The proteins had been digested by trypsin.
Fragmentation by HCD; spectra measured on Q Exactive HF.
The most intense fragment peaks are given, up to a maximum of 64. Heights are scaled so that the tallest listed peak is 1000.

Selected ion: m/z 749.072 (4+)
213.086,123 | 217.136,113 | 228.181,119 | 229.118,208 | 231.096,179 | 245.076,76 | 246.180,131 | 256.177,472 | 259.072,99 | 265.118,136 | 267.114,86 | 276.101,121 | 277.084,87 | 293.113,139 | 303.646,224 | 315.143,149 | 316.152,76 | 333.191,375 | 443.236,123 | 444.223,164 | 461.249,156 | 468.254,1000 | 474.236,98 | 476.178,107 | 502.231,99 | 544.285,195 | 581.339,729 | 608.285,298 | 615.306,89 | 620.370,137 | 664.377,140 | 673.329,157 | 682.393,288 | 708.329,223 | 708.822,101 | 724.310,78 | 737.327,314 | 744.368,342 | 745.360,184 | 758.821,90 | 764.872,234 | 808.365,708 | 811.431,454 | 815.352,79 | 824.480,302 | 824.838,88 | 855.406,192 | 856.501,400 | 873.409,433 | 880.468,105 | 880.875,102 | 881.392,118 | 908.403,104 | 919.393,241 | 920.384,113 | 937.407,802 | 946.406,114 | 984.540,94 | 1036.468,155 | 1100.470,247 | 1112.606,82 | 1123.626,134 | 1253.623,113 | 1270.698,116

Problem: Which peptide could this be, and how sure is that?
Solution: RVPDITECKEEDIMCMYEAEM[Oxidation]QWK, confident, 99%

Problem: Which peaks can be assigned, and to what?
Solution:
468.254 → b4
937.407 → y7
581.339 → b5
808.365 → y6
256.177 → b2
811.431 → b7
873.409 → y7-CH4SO
333.191 → y2
744.368 → y6-CH4SO
737.327 → y5
608.285 → y4
682.393 → b6
1100.470 → y8
919.393 → y7-H2O
764.872 → b13++
708.329 → b12++
229.118 → int. DI
544.285 → y4-CH4SO
231.096 → int. TE
444.223 → y3-NH3
673.329 → y5-CH4SO
461.249 → y3
1036.468 → y8-CH4SO
315.143 → int. QW
664.377 → b6-H2O
293.113 → int. YE
265.118 → int. YE-CO
213.086 → int. PD
443.236 → y3-H2O
276.101 → int. M[Oxidation]Q
228.181 → a2
946.406 → y23+++
920.384 → y7-NH3
476.178 → int. AEM[Oxidation]Q
259.072 → int. EM[Oxidation]-H2O
277.084 → int. EM[Oxidation]
245.076 → int. ED